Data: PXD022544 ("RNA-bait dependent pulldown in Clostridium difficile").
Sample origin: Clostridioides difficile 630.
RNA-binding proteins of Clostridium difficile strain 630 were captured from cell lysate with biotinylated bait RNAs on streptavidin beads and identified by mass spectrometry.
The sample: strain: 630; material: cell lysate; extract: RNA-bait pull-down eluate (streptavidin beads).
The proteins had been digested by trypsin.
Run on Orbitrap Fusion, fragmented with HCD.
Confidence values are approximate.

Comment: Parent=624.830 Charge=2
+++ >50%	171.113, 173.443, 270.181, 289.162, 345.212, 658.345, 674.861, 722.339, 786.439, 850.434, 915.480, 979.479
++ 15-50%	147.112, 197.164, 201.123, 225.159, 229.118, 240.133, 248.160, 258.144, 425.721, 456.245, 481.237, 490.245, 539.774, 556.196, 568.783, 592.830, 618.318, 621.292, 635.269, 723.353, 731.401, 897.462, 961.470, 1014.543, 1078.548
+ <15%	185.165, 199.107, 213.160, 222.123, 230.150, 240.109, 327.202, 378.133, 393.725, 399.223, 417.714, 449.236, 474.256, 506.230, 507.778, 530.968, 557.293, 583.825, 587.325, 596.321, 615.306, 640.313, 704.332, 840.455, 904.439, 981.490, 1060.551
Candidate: GLVEKTM(+15.99)EPTK (near certain)
Modifications: oxidation on M7; Chemical formula: C53H93N13O19S; Monoisotopic mass: 1247.6431 Da; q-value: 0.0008; From protein: Chaperone protein DnaK (dnaK, Q182E8); Position in protein: 283-293; Organism: Clostridioides difficile; Residues whose order the peaks leave open: none
Peak annotations:
  147.112 y1
  248.160 y2
  345.212 y3
  474.256 y4
  621.292 y5
  722.339 y6
  850.434 y7
  425.721 y7^2+
  979.479 y8
  490.245 y8^2+
  1078.548 y9
  539.774 y9^2+
  596.321 y10^2+
  171.113 b2
  270.181 b3
  399.223 b4
  904.439 b8
  230.150 y2-H2O
  327.202 y3-H2O
  456.245 y4-H2O
  557.293 y5-CH4SO
  658.345 y6-CH4SO
  704.332 y6-H2O
  786.439 y7-CH4SO
  393.725 y7-CH4SO^2+
  915.480 y8-CH4SO
  961.470 y8-H2O
  481.237 y8-H2O^2+
  1014.543 y9-CH4SO
  1060.551 y9-H2O
  507.778 y9-CH4SO^2+
  592.830 precursor-CH4SO^2+
  185.165 int. LV-CO
  199.107 int. PT
  201.123 int. VE-CO
  213.160 int. LV
  229.118 int. VE
  240.133 int. EK-H2O
  258.144 int. EK
  378.133 int. TM(+15.99)E
  506.230 int. EKTM(+15.99)